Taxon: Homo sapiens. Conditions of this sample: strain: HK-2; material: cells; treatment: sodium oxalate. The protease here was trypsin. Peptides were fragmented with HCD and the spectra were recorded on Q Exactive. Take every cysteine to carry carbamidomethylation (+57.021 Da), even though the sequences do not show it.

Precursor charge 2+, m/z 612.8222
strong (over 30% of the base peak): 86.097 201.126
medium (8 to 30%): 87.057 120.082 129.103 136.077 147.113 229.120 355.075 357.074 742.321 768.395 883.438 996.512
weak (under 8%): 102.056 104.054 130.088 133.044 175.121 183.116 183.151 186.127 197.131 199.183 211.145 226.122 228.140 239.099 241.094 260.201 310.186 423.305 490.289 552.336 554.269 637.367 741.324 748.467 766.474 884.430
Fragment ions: {"147.113": "y1 +K", "260.201": "y2 +I", "490.289": "y4 +TE", "637.367": "y5 +F", "768.395": "y6 +M", "883.438": "y7 +D", "996.512": "y8 +L", "229.120": "b2 +DI", "129.103": "y1-H2O", "130.088": "y1-NH3", "201.126": "a2", "86.097": "L/I immonium", "102.056": "E immonium", "104.054": "M immonium", "120.082": "F immonium"}
Best match: DILDMFTEIK (99%)
Mods: none; Mass error: +15.6 ppm; Protein: Adenylosuccinate synthetase isozyme 2 (ADSS2, P30520); Species: Homo sapiens; Neutral mass: 1223.630 Da; Residues whose order the peaks leave open: D1-I2, T7-E8